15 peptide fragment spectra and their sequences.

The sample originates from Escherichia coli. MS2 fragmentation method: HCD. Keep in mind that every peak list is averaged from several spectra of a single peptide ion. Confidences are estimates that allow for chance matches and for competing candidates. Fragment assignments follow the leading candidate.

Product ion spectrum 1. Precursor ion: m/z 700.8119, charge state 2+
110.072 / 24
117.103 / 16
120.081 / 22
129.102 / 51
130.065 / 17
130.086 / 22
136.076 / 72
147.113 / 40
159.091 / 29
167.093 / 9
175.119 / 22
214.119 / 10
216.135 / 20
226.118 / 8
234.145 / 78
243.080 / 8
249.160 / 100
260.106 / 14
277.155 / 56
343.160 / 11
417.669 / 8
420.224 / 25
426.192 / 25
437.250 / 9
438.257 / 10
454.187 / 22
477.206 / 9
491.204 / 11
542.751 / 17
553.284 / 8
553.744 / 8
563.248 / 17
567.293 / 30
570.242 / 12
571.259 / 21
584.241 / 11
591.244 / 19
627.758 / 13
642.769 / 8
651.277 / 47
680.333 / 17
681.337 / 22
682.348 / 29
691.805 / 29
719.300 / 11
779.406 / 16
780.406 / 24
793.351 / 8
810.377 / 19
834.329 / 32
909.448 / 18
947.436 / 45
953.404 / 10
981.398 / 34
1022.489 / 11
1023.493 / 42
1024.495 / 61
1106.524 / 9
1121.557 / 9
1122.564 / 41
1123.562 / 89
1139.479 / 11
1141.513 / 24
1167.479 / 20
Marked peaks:
ion	m/z
y1 +K	147.113
y2 +S	234.145
y3 +W	420.224
y4 +F	567.293
y6 +QD	810.377
y7 +H	947.436
y8(2+) +H	542.751
y9 +G	1141.513
y9(2+)	571.259
y10(2+) +C[+57.0215]	651.277
b2 +VC[+57.0215]	260.106
b4 +GH	454.187
b5 +H	591.244
b6 +Q	719.300
b7 +D	834.329
b7(2+)	417.669
b8 +F	981.398
b8(2+)	491.204
b9 +W	1167.479
b9(2+)	584.241
b10(2+) +S	627.758
y1-18	129.102
y1-17	130.086
y2-18	216.135
y6-17	793.351
y10-17(2+)	642.769
a4	426.192
a5	563.248
a8	953.404
a9	1139.479
p-18(2+)	691.805
imm(H)	110.072
imm(F)	120.081
imm(W)	159.091
Sequence: VC[+57.0215]GHHQDFWSK
Conf.: firm, 99%
Chemical formula: C62H85N19O17S
Order not shown by the fragments: none

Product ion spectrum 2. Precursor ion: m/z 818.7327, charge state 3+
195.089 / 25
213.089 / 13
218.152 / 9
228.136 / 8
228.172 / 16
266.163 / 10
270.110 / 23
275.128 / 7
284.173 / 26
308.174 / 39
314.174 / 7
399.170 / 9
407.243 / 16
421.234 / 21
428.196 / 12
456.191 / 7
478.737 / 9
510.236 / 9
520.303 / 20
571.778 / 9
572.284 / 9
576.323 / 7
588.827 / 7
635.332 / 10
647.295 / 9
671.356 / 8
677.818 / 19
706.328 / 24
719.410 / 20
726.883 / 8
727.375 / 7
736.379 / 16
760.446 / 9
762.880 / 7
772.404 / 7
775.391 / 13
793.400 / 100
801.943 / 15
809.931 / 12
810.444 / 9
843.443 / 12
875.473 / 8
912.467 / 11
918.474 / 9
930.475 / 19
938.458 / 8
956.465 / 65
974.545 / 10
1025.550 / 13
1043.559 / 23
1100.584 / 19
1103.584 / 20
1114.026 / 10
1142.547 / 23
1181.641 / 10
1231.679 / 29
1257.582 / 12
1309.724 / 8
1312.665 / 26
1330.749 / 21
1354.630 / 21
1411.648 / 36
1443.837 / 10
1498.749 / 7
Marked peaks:
ion	m/z
y2 +HK	284.173
y3 +H	421.234
y4 +V	520.303
y5 +D	635.332
y6 +T	736.379
y7 +G	793.400
y8 +Y	956.465
y8(2+)	478.737
y9 +W	1142.547
y9(2+)	571.778
y10 +D	1257.582
y11 +P	1354.630
y11(2+)	677.818
y12 +G	1411.648
y12(2+)	706.328
y20(2+)	1114.026
b2 +VK	228.172
b6	671.356
b7 +T	772.404
b8 +A	843.443
b9 +S	930.475
b10 +I	1043.559
b11 +G	1100.584
b13 +PD	1312.665
b14 +W	1498.749
y2-18	266.163
y7-18	775.391
y8-18	938.458
b9-18	912.467
b10-18	1025.550
PD internal	213.089
GPD internal	270.110
HH internal	275.128
PDW internal	399.170
GPDW internal	456.191
y9(2+) iso1	572.284
Sequence: VKAGEWTASIGPDWYGTDVHHK
Conf.: firm, 99%
Chemical formula: C112H160N30O33
Order not shown by the fragments: V1-K2, A3-W6, H21-K22

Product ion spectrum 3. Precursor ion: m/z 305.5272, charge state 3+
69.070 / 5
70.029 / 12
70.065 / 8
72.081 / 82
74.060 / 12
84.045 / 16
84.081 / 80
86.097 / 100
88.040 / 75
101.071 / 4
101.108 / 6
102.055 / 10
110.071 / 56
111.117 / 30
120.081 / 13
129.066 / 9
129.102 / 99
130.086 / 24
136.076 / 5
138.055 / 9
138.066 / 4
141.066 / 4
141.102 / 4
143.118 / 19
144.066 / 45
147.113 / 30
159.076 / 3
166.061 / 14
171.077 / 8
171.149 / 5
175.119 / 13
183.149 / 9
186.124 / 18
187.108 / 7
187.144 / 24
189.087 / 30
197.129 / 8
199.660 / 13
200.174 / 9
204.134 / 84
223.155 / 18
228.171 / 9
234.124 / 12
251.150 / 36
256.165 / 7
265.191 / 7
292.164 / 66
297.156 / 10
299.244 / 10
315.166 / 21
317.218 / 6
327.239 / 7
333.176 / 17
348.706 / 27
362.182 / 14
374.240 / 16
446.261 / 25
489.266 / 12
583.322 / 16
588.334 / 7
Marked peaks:
ion	m/z
y1 +K	147.113
y1(2+)	74.060
y2 +G	204.134
y3 +L	317.218
y4 +G	374.240
y5 +N[+0.9840]	489.266
y6 +V	588.334
b2 +VK	228.171
b3 +V	327.239
y1-18	129.102
y1-17	130.086
y2-18	186.124
y2-17	187.108
a2	200.174
a3	299.244
imm(V)	72.081
imm(K-17)	84.081
imm(L/I)	86.097
imm(K)	101.108
Sequence: VKVVN[+0.9840]GLGK
Conf.: firm, 99%
Chemical formula: C41H75N11O12
Order not shown by the fragments: V1-K2

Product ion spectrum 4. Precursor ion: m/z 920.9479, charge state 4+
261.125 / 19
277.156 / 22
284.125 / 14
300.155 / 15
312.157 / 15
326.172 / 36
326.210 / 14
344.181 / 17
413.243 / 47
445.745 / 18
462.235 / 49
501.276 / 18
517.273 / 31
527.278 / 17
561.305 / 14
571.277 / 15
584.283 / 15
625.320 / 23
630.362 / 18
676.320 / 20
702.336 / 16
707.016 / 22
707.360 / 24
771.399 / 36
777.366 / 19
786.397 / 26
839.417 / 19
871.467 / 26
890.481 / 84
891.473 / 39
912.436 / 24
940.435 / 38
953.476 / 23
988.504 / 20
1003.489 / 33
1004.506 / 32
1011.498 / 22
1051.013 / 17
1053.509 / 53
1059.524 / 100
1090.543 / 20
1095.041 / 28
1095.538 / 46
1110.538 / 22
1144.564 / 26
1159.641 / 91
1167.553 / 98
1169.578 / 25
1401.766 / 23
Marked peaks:
ion	m/z
y3 +WEK	462.235
y4 +V	561.305
y8	953.476
y9 +H	1090.543
y18(2+)	1059.524
y19(2+) +A	1095.041
y20(2+) +V	1144.564
b5	676.320
b6 +T	777.366
b7 +Y	940.435
b8 +I	1053.509
b9 +N	1167.553
b9(2+)	584.283
y6-17	702.336
y18-17(2+)	1051.013
a7	912.436
EVA internal	300.155
PEV internal	326.172
y19(2+) iso1	1095.538
Sequence: VFYHETYINPEVAPGFIEQLENHSFSAVWEK
Conf.: good, 90%
Chemical formula: C173H242N40O50
Order not shown by the fragments: V1-E5, P10-E11, P14-N22, S24-A27, W29-K31

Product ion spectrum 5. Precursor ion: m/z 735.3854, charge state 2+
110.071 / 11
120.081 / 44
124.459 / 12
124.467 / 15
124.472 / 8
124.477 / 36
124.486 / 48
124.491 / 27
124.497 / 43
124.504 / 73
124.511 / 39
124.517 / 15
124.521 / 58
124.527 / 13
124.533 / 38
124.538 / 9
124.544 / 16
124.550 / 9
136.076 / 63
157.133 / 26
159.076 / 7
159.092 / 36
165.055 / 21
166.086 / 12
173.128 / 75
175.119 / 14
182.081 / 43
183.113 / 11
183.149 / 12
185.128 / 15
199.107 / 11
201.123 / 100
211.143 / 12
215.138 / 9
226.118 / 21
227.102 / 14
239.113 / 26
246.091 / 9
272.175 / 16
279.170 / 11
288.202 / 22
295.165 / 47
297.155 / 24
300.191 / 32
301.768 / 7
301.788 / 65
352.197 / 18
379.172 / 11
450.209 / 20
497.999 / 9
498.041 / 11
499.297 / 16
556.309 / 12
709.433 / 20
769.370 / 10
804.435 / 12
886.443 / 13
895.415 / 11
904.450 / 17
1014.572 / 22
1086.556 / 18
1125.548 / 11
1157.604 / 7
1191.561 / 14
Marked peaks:
ion	m/z
y1 +Y	182.081
y2 +L	295.165
b2 +TV	201.123
b3 +V	300.191
b6 +AGQ	556.309
b10	904.450
b2-18	183.113
b10-18	886.443
b12-18	1086.556
b13-18	1157.604
a2	173.128
imm(F)	120.081
imm(Y)	136.076
Sequence: TVVAGQSFGGLSALY
Conf.: good, 90%
Chemical formula: C67H104N16O21
Order not shown by the fragments: T1-V2, A4-Q6, S7-G10, L11-A13

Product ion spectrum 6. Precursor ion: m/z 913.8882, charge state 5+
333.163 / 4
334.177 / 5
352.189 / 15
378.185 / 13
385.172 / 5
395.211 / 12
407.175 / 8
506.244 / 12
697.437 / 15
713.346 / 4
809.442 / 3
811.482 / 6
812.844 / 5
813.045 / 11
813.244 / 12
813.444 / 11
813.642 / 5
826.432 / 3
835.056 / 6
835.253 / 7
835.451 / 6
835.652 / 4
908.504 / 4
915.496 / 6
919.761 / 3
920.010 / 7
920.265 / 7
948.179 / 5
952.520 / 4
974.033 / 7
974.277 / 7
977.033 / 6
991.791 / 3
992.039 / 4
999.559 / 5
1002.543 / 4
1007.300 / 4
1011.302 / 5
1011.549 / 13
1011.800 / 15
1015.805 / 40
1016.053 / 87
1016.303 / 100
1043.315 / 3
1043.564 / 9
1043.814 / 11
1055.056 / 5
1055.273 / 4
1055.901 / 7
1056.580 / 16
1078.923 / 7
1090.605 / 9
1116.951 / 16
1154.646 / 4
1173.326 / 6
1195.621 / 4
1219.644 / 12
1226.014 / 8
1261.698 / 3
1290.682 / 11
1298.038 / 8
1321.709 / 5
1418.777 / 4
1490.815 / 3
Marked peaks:
ion	m/z
y6	697.437
y7 +N	811.482
y9 +ST	999.559
y10 +G	1056.580
y11 +Y	1219.644
y12 +A	1290.682
y13 +K	1418.777
y17(2+)	908.504
y18(2+) +H	977.033
y21(2+) +AGV	1090.605
y32(3+)	1078.923
y35(3+) +GII	1173.326
y37(3+) +GT	1226.014
y39(3+) +SE	1298.038
y40(3+) +A	1321.709
b3 +VFM	378.185
b4 +Q	506.244
PASE internal	385.172
FMQ internal	407.175
Sequence: VFMQPASEGTGIIAGGAMRAVLEVAGVHNVLAKAYGSTNPINVVR
Conf.: good, 90%
Chemical formula: C201H330N58O59S2
Order not shown by the fragments: V1-M3, S7-E8, G9-T10, G11-I13, A14-V24, A25-V27, N29-A32, S37-T38, P40-R45

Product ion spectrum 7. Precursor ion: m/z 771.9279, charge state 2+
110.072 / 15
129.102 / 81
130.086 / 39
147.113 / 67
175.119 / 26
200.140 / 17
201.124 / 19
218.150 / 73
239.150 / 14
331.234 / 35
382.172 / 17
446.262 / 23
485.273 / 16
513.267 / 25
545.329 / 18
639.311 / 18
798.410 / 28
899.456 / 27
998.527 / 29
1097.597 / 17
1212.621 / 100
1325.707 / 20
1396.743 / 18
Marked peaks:
ion	m/z
y1 +K	147.113
y2 +A	218.150
y3 +I	331.234
y4 +D	446.262
y5 +V	545.329
b7	798.410
b8 +T	899.456
b9 +V	998.527
b10 +V	1097.597
b11 +D	1212.621
b12 +I	1325.707
b13 +A	1396.743
y1-18	129.102
y1-17	130.086
y2-18	200.140
y2-17	201.124
b2-17	239.150
Sequence: VRAELNDTVVDIAK
Conf.: firm, 99%
Chemical formula: C66H115N19O23
Order not shown by the fragments: V1-D7

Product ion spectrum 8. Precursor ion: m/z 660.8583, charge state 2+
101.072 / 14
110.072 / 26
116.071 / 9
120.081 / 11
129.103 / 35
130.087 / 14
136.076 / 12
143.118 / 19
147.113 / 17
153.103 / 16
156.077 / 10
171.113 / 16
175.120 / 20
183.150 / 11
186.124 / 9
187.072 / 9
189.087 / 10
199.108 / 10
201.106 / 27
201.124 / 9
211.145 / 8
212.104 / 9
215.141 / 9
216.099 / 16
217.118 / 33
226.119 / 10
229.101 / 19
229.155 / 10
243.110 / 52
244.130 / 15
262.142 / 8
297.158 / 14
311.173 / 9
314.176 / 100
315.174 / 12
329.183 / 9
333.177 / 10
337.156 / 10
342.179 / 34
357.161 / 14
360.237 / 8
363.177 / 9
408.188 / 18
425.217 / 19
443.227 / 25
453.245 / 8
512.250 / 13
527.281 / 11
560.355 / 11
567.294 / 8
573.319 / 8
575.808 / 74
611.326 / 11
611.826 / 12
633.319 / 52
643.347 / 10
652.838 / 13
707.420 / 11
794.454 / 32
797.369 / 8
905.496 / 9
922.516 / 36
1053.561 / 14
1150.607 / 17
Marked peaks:
ion	m/z
y1 +R	175.120
y3 +GK	360.237
y5 +SL	560.355
y6 +F	707.420
y7 +S	794.454
y8 +Q	922.516
y9 +M	1053.561
y10 +P	1150.607
y10(2+)	575.808
y11(2+) +A	611.326
b2 +VA	171.113
y8-17	905.496
y8-17(2+)	453.245
y10-17(2+)	567.294
b2-18	153.103
a2	143.118
PMQ internal	357.161
imm(Q)	101.072
imm(F)	120.081
y11(2+) iso1	611.826
Sequence: VAPMQSFSLGKR
Conf.: firm, 99%
Chemical formula: C58H97N17O16S
Order not shown by the fragments: S8-L9, G10-K11

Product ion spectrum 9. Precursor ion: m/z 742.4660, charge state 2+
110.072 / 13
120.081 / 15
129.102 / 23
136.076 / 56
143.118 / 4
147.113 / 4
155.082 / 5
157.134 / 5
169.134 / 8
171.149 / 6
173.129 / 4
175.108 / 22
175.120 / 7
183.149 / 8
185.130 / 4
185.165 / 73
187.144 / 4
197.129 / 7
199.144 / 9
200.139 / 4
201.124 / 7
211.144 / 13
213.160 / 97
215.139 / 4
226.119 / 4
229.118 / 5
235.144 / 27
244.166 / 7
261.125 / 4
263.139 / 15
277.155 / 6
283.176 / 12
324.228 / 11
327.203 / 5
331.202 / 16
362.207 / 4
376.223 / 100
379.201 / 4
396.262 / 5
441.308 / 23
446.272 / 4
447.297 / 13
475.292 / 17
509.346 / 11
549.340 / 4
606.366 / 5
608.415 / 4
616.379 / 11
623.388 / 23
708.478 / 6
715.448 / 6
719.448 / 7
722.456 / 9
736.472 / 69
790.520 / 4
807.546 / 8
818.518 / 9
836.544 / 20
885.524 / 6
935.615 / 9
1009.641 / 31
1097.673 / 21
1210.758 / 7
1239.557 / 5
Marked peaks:
ion	m/z
y2 +VG	175.108
y10	1009.641
b2 +VI	213.160
b3 +Y	376.223
b4 +V	475.292
b10	1097.673
b10(2+)	549.340
b11 +L	1210.758
a2	185.165
a4	447.297
PG internal	155.082
VP-28 internal	169.134
VV-28 internal	171.149
VP internal	197.129
VV internal	199.144
YV-28 internal	235.144
YV internal	263.139
IY internal	277.155
PGK internal	283.176
NLV internal	327.203
PGKL internal	396.262
PGKLL internal	509.346
PGKLLN internal	623.388
imm(Y)	136.076
Sequence: VIYVPGKLLNLVVG
Conf.: good, 90%
Chemical formula: C72H122N16O17
Order not shown by the fragments: V1-I2, P5-N10, V13-G14

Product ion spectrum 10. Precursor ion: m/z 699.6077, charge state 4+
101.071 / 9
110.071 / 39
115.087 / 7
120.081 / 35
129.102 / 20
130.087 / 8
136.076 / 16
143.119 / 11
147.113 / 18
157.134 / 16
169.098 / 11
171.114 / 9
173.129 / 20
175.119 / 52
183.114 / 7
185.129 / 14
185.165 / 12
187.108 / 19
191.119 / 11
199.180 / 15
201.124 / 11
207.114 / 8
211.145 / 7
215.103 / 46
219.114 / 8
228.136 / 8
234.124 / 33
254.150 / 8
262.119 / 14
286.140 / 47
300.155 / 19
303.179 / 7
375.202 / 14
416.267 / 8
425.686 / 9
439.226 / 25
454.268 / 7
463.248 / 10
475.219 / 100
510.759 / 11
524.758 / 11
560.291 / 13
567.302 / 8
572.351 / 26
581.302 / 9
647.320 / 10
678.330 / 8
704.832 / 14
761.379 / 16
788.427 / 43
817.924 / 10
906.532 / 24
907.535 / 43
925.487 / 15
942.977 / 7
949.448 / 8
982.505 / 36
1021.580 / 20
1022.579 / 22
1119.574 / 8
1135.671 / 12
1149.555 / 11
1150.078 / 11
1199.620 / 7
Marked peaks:
ion	m/z
y1 +R	175.119
y2 +Q	303.179
y3 +L	416.267
y5 +GV	572.351
y7 +SE	788.427
y8 +H	925.487
y8(2+)	463.248
y9 +G	982.505
y10 +H	1119.574
y10(2+)	560.291
y12(2+) +SS	647.320
y13(2+) +D	704.832
y14(2+) +I	761.379
y15(2+) +L	817.924
y22(2+)	1149.555
b2 +VD	215.103
b3 +A	286.140
b10	949.448
a2	187.108
AGV internal	228.136
DAL internal	300.155
imm(Q)	101.071
imm(H)	110.071
Sequence: VDALVAAGVDVLLIDSSHGHSEGVLQR with a potassium ion in place of a proton (+37.956 Da) (unlocalised)
Conf.: firm, 99%

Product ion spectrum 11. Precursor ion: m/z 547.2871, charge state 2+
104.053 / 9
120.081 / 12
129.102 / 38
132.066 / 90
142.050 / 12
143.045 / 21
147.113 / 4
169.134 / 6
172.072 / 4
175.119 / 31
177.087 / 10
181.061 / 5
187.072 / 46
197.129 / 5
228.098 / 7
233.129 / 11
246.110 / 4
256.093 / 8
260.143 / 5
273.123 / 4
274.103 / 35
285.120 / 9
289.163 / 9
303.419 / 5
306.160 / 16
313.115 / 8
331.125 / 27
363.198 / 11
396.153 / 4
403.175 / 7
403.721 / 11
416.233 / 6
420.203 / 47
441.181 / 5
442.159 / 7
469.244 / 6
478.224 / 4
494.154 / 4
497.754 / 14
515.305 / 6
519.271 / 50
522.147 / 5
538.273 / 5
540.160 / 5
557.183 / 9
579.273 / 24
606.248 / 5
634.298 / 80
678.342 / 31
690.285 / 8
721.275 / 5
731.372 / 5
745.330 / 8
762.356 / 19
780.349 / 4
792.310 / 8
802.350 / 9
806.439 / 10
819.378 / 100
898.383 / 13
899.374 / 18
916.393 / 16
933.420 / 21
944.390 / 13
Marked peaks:
ion	m/z
y1 +R	175.119
y3 +ST	363.198
y4 +D	478.224
y5 +T	579.273
y6 +V	678.342
y7 +K	806.439
y7(2+)	403.721
y8(2+) +M	469.244
y9(2+) +G	497.754
b4	416.233
b5 +V	515.305
b7 +TD	731.372
a2	129.102
a3	260.143
imm(M)	104.053
Sequence: VGMKVTDSTR
Conf.: firm, 99%
Chemical formula: C44H80N14O16S
Order not shown by the fragments: S8-T9

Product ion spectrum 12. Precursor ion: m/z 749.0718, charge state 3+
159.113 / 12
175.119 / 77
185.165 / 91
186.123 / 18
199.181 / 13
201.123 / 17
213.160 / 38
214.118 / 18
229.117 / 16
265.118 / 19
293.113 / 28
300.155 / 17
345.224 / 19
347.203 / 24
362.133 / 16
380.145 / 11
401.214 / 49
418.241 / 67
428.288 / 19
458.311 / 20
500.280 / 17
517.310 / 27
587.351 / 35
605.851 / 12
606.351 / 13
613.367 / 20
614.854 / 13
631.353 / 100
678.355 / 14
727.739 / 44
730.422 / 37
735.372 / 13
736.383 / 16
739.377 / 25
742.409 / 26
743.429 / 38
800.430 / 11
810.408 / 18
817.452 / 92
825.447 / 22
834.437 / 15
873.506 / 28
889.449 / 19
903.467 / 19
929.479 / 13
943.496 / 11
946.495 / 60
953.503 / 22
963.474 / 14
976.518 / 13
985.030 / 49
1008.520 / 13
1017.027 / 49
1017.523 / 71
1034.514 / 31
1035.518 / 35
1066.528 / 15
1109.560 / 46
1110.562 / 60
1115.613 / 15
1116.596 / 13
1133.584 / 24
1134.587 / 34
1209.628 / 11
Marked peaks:
ion	m/z
y1 +R	175.119
y3 +PE	401.214
y4 +V	500.280
y5 +L	613.367
y6 +E	742.409
y7 +M[+15.9949]	889.449
y15(2+)	943.496
y16(2+) +F	1017.027
b2 +VI	213.160
b9	1115.613
b10(2+) +L	614.854
y7-64	825.447
y8-64	953.503
y11-17(2+)	678.355
y12-18(2+)	735.372
y16-64(2+)	985.030
y16-17(2+)	1008.520
b10-18(2+)	605.851
b10-17(2+)	606.351
a2	185.165
p-64(3+)	727.739
y16(2+) iso1	1017.523
Sequence: VIFEIRDNKLQM[+15.9949]ELVPER
Conf.: firm, 99%
Chemical formula: C99H165N27O30S
Order not shown by the fragments: V1-I2, E4-K9, P16-E17

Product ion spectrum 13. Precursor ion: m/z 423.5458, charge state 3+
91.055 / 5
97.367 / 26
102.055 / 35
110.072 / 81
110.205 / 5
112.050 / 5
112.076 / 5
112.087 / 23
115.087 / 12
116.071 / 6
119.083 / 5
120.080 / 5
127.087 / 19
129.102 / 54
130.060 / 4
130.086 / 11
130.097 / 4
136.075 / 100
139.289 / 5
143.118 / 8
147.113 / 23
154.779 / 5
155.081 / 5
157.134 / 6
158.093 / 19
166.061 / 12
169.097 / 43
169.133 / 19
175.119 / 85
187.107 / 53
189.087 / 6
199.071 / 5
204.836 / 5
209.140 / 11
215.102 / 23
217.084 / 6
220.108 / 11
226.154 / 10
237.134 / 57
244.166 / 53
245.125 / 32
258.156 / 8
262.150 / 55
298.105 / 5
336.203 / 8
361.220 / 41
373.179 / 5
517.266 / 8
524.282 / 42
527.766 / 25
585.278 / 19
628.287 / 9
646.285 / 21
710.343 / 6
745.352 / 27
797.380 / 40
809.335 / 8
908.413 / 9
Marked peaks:
ion	m/z
y1 +R	175.119
y2 +S	262.150
y3 +V	361.220
y4 +Y	524.282
y6 +GE	710.343
y7 +S	797.380
y9(2+) +TR	527.766
y10(2+) +D	585.278
b2 +VD	215.102
b7	745.352
b7(2+)	373.179
b8 +Y	908.413
y1-17	158.093
y2-17	245.125
a2	187.107
DT-28 internal	189.087
DT-18 internal	199.071
DT internal	217.084
TR internal	258.156
imm(E)	102.055
imm(R-17)	112.087
imm(Y)	136.075
Sequence: VDTRSGEYVSR
Conf.: firm, 99%
Chemical formula: C52H85N17O20
Order not shown by the fragments: T3-R4, G6-E7

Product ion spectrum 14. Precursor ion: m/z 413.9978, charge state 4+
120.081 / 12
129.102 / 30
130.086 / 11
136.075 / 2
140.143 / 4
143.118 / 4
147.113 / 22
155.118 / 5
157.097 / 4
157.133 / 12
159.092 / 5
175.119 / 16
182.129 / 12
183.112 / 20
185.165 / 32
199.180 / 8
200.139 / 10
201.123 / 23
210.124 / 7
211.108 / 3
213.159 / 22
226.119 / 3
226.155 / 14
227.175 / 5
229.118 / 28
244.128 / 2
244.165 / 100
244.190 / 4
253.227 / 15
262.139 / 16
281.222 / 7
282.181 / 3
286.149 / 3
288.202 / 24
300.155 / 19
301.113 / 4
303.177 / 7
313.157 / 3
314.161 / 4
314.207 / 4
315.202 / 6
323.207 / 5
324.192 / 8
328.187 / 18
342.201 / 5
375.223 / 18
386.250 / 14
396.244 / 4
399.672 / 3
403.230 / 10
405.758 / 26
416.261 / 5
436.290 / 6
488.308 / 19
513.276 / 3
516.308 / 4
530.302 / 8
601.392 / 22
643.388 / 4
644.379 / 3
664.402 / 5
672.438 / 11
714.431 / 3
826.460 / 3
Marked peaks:
ion	m/z
y1 +R	175.119
y2 +Q	303.177
y3 +I	416.261
y4 +N	530.302
y5 +L	643.388
y6 +A	714.431
b2 +VL	213.159
b3 +D	328.187
b8	826.460
y2-17	286.149
y4-17	513.276
a2	185.165
Sequence: VLDSKPSVLALNIQR
Conf.: firm, 99%
Chemical formula: C73H129N21O22
Order not shown by the fragments: V1-L2, S4-V8

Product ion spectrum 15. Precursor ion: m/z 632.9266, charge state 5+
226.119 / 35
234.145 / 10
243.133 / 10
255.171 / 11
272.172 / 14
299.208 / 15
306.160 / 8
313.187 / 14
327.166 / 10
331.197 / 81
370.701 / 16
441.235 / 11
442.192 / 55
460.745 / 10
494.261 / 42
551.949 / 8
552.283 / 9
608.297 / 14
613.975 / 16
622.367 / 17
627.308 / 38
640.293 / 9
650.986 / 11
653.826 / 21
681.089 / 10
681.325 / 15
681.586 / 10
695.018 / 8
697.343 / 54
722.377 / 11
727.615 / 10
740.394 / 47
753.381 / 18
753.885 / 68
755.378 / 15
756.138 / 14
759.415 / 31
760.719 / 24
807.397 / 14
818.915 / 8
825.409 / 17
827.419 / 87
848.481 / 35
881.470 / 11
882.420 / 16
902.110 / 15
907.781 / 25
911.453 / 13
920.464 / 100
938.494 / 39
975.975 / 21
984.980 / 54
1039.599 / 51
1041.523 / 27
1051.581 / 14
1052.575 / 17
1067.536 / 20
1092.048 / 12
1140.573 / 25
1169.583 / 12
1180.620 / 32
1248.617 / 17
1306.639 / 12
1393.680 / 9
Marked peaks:
ion	m/z
y2 +SK	234.145
y3 +P	331.197
y4 +Y	494.261
y6 +HK	759.415
y9 +C[+57.0215]HI	1169.583
y10 +H	1306.639
y10(2+)	653.826
y11 +S	1393.680
y11(2+)	697.343
y12(2+) +L	753.885
y13(2+) +F	827.419
y13(3+)	551.949
y14(2+) +W	920.464
y14(3+)	613.975
y15(2+) +E	984.980
y16(2+) +L	1041.523
y17(2+) +T	1092.048
y18(2+) +P	1140.573
y18(3+)	760.719
y20(2+) +TD	1248.617
y22(3+) +PQ	907.781
b2 +[+42.0106]-VL	255.171
b8	881.470
y3-18	313.187
y14-18(2+)	911.453
y15-18(2+)	975.975
b14-18(2+)	818.915
PQ internal	226.119
LE internal	243.133
LGK internal	299.208
PQT internal	327.166
PTLE internal	441.235
PQTD internal	442.192
PTLEW internal	627.308
PQTDPT internal	640.293
y13(3+) iso1	552.283
Sequence: [+42.0106]-VLGKPQTDPTLEWFLSHC[+57.0215]HIHKYPSK
Conf.: good, 90%
Runners-up: VLGK[+42.0106]PQTDPTLEWFLSHC[+57.0215]HIHKYPSK [speculative, 10%]
The fragments leave the site open.
Chemical formula: C146H218N38O39S
Order not shown by the fragments: V1-L2, G3-K4, P5-Q6, T7-D8, C18-I20, H21-K22, S25-K26